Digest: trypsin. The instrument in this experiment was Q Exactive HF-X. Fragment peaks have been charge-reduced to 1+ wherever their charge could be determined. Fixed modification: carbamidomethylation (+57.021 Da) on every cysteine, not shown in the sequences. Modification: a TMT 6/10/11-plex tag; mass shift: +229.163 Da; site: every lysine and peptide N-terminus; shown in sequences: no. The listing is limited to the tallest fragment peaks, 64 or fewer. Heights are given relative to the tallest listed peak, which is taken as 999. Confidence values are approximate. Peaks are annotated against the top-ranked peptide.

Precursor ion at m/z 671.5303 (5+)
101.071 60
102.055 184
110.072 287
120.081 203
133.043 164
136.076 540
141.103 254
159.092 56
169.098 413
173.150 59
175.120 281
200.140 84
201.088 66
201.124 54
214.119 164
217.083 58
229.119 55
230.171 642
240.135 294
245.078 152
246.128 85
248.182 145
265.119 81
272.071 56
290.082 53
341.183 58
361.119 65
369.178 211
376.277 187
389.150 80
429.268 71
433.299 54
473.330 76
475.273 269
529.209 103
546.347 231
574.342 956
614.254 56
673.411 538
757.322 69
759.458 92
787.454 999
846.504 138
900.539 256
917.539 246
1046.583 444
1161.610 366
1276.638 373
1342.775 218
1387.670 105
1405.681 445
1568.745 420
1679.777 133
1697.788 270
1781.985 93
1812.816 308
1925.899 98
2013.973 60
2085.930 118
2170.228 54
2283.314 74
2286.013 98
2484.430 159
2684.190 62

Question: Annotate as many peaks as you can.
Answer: y1 = 175.120 | y5 = 846.504 | y6 = 917.539 | y7 = 1046.583 | y8 = 1161.610 | y9 = 1276.638 | y10 = 1405.681 | y11 = 1568.745 | y12 = 1697.788 | y13 = 1812.816 | y14 = 1925.899 | y15 = 2085.930 | y17 = 2286.013 | b3 = 475.273 | b4 = 574.342 | b5 = 673.411 | b6 = 787.454 | b7 = 900.539 | y10-H2O = 1387.670 | y12-H2O = 1679.777 | a4 = 546.347 | a6 = 759.458 | PA-CO internal = 141.103 | PA internal = 169.098 | AE internal = 201.088 | LD-CO internal = 201.124 | VN internal = 214.119 | DE-CO internal = 217.083 | LD internal = 229.119 | PAA internal = 240.135 | DE internal = 245.078 | EC-H2O internal = 272.071 | EC internal = 290.082 | AEC internal = 361.119 | PAAE internal = 369.178 | CLD internal = 389.150 | PAAEC internal = 529.209 | imm(Q) = 101.071 | imm(E) = 102.055 | imm(C(cam)) = 133.043 | imm(Y) = 136.076 | whole tag = 230.171

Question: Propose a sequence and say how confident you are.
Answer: STGVVNIPAAECLDEYEDDEAGQKER
Confidence: 0.99

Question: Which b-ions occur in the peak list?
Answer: b3, b4, b5, b6 and b7.